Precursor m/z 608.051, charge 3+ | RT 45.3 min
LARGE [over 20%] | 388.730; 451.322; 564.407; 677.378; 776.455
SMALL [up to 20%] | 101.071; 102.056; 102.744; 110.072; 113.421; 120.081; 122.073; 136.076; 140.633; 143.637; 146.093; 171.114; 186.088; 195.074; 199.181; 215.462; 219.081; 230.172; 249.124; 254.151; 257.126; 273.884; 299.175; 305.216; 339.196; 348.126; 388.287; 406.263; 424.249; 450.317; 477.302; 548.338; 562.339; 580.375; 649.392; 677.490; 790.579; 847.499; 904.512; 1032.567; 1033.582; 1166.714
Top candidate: (tmtpro)-TAAEVAGQLIIK(tmtpro) [near certain, 99%]
Mods: a TMTpro tag on the N-terminus and a TMTpro tag on K12
Calculated mass: 1821.1221 Da
Bonds covered: 11 of 11
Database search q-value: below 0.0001
Protein: Transferrin receptor protein 1 (Tfrc, Q62351)
Organism: Mus musculus
Residues whose order the peaks leave open: none
Fragment ions: 677.378 is b4; 564.407 is y2; 451.322 is y1; 776.455 is b5; 548.338 is b3; 186.088 is internal GQ; 101.071 is Imm-Q; 677.490 is y3; 477.302 is b2; 257.126 is internal AGQ; 904.512 is b7; 847.499 is b6; 1032.567 is b8; 102.056 is Imm-E; 406.263 is b1; 649.392 is a4; 305.216 is cleaved tag; 790.579 is y4; 299.175 is internal GQL; 171.114 is internal VA

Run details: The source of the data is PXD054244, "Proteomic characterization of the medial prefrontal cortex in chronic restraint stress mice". The analysed material came from Mus musculus. Conditions of this sample: material: medial prefrontal cortex. Digested with trypsin. The mass spectrometer was Orbitrap Fusion Lumos.